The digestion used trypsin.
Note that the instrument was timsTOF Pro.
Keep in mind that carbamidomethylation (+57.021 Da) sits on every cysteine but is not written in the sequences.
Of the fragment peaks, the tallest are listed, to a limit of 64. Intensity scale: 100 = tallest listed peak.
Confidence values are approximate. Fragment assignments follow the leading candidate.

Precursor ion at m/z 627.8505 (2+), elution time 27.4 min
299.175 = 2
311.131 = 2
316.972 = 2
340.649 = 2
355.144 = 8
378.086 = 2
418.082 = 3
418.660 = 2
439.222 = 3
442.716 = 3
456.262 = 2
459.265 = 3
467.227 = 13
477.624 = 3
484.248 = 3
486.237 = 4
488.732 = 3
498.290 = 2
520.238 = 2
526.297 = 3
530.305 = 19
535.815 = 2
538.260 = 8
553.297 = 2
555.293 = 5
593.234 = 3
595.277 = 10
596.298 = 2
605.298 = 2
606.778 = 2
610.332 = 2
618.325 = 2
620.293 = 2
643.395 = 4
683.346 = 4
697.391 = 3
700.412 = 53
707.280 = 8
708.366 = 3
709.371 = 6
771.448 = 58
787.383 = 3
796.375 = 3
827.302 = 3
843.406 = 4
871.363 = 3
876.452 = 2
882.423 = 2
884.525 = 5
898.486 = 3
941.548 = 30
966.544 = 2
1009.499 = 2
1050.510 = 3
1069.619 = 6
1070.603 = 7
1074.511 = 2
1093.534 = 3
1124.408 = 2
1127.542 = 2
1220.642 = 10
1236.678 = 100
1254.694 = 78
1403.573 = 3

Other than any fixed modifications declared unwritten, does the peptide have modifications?
No, none.

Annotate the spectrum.
* 459.265 = y5
* 530.305 = y6 +A
* 643.395 = y7 +L
* 700.412 = y8 +G
* 771.448 = y9 +A
* 884.525 = y10 +L
* 941.548 = y11 +G
* 1069.619 = y12 +Q
* 484.248 = b5
* 555.293 = b6 +A
* 966.544 = b11
* 467.227 = b5-17
* 538.260 = b6-17
* 595.277 = b7-17
* 708.366 = b8-17
* 1254.694 = prec

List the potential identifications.
QGQGLAGLAGLGGR (99%)

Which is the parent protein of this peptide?
1,3-beta-glucan synthase (L914_15783, W2MQK8), residues 920 to 933; it is shared, with other genes numbering 2.

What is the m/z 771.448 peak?
m/z 771.448 is due to y9, that is, the last 9 residues (AGLAGLGGR), charge 1+.

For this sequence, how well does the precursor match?
The deviation from the calculated m/z of 627.8493 is +1.9 ppm.

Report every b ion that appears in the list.
b5, b6 and b11.